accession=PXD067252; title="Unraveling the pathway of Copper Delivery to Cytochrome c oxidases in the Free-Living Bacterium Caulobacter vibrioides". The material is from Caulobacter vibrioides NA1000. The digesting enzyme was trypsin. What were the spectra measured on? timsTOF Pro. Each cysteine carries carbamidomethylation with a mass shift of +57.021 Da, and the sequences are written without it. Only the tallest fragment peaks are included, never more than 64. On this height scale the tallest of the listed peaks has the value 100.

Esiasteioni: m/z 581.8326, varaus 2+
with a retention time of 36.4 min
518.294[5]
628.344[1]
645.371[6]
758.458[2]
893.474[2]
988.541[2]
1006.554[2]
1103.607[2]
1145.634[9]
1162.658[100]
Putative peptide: RLFLDLTER (highly likely, 90%)
Calculated monoisotopic mass: 1161.6506 Da | Share of listed intensity explained: 92% | Backbone bonds with an ion: 5 of 8 | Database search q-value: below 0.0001 | Protein: Uncharacterized protein (CCNA_01480, A0A0H3C815) | Location: 33-41 | Taxon: Caulobacter vibrioides | Observed mass: 1161.651 Da | Residues the ladder does not order: F3-D5, T7-E8
Explained peaks: y4 (518.294) | b5-NH3 (628.344) | b5 (645.371) | b6 (758.458) | y7 (893.474) | b8 (988.541) | y8 (1006.554) | precursor (1162.658)